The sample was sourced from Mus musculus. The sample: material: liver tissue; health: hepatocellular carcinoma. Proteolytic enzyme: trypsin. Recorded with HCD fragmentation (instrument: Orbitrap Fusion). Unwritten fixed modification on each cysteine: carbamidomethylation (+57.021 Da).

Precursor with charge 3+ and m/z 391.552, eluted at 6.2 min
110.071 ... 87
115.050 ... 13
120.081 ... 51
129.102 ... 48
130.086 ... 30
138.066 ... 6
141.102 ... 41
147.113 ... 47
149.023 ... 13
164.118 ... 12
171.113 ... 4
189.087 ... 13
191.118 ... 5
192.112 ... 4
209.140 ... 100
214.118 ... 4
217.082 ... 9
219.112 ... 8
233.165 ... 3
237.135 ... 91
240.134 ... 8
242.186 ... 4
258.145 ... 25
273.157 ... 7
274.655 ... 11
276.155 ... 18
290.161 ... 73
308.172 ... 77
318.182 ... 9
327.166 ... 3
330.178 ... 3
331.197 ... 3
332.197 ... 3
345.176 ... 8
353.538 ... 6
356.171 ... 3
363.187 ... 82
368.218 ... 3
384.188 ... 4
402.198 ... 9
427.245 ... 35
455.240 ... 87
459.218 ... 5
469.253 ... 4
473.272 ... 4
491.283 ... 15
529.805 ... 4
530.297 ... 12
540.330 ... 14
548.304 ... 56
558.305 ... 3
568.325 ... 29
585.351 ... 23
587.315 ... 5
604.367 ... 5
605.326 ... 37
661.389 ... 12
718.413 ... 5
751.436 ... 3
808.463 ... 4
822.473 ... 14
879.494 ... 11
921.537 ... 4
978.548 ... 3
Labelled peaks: imm. H 110.071, imm. F 120.081, y1-H2O 129.102, y1-NH3 130.086, y1 147.113, int VA 171.113, int SE-CO 189.087, int AF-CO 191.118, a2 209.140, int SE 217.082, int AF 219.112, b2 237.135, y2-H2O 258.145, y2 276.155, b3-H2O 290.161, b3 308.172, int VAF 318.182, int K[GG]S 330.178, int AFL 332.197, y3-H2O 345.176, y3 363.187, a4 427.245, b4 455.240, int K[GG]SE 459.218, a5 540.330, b5 568.325, y4-H2O 587.315, y4 605.326, y5 718.413
Candidate: HVAFLK[GG]SEK
Conf.: 99%
Alternative assignments: nothing close
Bonds covered: 7 of 8 | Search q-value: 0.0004 | Source protein: N-acyl-aromatic-L-amino acid amidohydrolase (carboxylate-forming) (Acy3, Q91XE4) | Order not shown by the fragments: H1-V2